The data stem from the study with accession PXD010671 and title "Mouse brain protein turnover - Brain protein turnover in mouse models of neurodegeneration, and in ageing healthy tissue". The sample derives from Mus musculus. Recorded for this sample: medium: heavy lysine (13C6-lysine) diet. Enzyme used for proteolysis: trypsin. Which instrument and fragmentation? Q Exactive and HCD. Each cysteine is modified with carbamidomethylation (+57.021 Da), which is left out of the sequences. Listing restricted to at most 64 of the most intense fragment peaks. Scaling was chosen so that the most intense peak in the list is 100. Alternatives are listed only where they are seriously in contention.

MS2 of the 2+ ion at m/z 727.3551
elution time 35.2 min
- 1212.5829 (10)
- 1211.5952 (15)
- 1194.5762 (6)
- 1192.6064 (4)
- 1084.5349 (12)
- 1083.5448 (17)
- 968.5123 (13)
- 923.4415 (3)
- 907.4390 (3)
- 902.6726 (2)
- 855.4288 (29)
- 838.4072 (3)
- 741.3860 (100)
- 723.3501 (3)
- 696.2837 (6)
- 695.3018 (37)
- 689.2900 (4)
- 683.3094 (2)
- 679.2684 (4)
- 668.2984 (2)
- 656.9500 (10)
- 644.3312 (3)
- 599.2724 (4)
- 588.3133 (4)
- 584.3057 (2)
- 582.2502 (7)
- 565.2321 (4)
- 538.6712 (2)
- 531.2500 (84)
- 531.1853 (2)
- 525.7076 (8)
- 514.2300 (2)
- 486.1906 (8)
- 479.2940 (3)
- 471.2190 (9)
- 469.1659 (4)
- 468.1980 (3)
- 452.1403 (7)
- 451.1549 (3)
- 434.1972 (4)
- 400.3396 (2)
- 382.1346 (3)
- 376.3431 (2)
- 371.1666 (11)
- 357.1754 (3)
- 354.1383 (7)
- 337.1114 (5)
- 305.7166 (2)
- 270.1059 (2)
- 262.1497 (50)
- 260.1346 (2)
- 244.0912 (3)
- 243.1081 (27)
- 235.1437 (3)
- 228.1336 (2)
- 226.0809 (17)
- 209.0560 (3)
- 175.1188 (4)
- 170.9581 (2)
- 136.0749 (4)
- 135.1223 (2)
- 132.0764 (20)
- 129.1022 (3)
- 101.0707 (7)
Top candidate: NQQDLNPLPGDSR - firm
Modified residues: none
Precursor error: -0.0 ppm
Share of listed intensity explained: 75%
Bonds covered: 10 of 12
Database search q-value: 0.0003
Neutral mass: 1452.696 Da
Fragment annotation: 741.3860 = y7; 531.2500 = y5; 262.1497 = y2; 695.3018 = b6-H2O; 855.4288 = y8; 243.1081 = b2; 1083.5448 = y10; 226.0809 = b2-NH3; 1211.5952 = y11; 968.5123 = y9; 371.1666 = b3; 471.2190 = int QDLN; 486.1906 = b4; 582.2502 = b5-NH3; 101.0707 = imm. Q; 354.1383 = b3-NH3; 1194.5762 = y11-NH3; 469.1659 = b4-NH3; 434.1972 = y4; 599.2724 = b5; 175.1188 = y1; 244.0912 = int QD; 838.4072 = y8-NH3; 644.3312 = y6; 357.1754 = int QDL; 270.1059 = int PGD; 228.1336 = int LN